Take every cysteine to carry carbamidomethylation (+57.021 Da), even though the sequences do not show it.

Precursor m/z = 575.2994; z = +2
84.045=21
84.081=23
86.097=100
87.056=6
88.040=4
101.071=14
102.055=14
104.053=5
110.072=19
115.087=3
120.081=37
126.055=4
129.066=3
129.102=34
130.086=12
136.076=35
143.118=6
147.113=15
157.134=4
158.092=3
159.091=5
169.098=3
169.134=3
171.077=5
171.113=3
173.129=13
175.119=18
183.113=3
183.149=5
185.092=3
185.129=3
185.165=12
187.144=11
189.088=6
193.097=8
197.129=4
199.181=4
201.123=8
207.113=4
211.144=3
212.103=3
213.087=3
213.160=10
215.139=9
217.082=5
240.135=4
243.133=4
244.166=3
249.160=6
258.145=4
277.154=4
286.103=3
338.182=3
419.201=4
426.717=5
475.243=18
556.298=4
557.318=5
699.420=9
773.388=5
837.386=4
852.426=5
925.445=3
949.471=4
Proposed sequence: TVPPDFFQAK (0.90)
Modified residues: none
Chemical formula: C55H80N12O15
Calculated mass: 1148.5866 Da
Matched intensity: 35%
Bond coverage: 3 of 9
Measured neutral mass: 1148.584 Da
Order not shown by the fragments: T1-V2, P4-A9
Fragment annotation: 120.08 [immonium F], 129.10 [y1-H2O], 84.08 [immonium K-NH3], 84.05 [immonium Q-NH3], 475.24 [y8++], 147.11 [y1], 101.07 [immonium Q], 173.13 [a2], 130.09 [y1-NH3], 201.12 [b2], 426.72 [y7++], 852.43 [y7], 88.04 [immonium D], 949.47 [y8], 183.11 [b2-H2O]

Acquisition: Species listed for the study: Homo sapiens and Mus musculus. Sample conditions: strain: hiPSC-derived induced neurons; material: induced neurons; time: 3 weeks; extract: postsynaptic density fraction. The protease used was trypsin. Precursors were fragmented using HCD; instrument: Q Exactive.